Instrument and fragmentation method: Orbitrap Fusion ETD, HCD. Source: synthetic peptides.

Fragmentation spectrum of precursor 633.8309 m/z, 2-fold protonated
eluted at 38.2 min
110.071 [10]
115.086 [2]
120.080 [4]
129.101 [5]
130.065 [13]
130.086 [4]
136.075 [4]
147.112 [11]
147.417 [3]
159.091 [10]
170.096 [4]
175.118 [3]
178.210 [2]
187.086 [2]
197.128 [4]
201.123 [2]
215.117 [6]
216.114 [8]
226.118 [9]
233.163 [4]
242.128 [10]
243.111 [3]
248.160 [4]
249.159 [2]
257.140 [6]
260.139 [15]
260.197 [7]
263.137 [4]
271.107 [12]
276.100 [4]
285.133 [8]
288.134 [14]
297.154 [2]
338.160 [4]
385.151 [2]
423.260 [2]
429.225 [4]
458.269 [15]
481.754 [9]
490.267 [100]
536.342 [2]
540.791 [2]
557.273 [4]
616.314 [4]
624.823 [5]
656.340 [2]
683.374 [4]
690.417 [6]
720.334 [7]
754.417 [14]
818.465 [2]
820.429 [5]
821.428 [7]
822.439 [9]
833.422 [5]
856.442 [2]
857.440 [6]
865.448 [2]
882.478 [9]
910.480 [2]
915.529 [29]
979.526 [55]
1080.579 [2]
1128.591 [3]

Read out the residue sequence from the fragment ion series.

Precursor m/z = 633.8309, charge = 2+, neutral mass = 1265.647 Da.

y ladder as read from the C-terminus, with water plus a proton (19.018) as the base:
y1 147.112: +128.094 = K
y2 260.197: +113.085 = L/I
y3 423.260: +163.063 = Y
y4 536.342: +113.082 = L/I
y5 683.374: +147.032 = M(+15.99)
y6 754.417: +71.043 = A
y7 882.478: +128.061 = Q
y8 979.526: +97.048 = P
y9 1080.579: +101.053 = T
From the last y ion up to MH+: 186.08 = W

Matched peptide: WTPQAM(+15.99)LYLK. Calculated mass: 1265.648 Da. These steps cannot tell L from I.

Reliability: confident, 99%
Labelled peaks:
129.101: y1-H2O
130.086: y1-NH3
136.075: Imm-Y
147.112: y1
159.091: Imm-W
226.118: int. PQ
260.139: a2
260.197: y2
288.134: b2
297.154: int. PQA
423.260: y3
458.269: y8-CH4SO 2+
481.754: y8-NH3 2+
490.267: y8 2+
536.342: y4
540.791: y9 2+
557.273: int. PQAM(+15.99)L
624.823: parent-H2O 2+
683.374: y5
690.417: y6-CH4SO
720.334: int. PQAM(+15.99)LY
754.417: y6
818.465: y7-CH4SO
865.448: y7-NH3
882.478: y7
915.529: y8-CH4SO
979.526: y8
1080.579: y9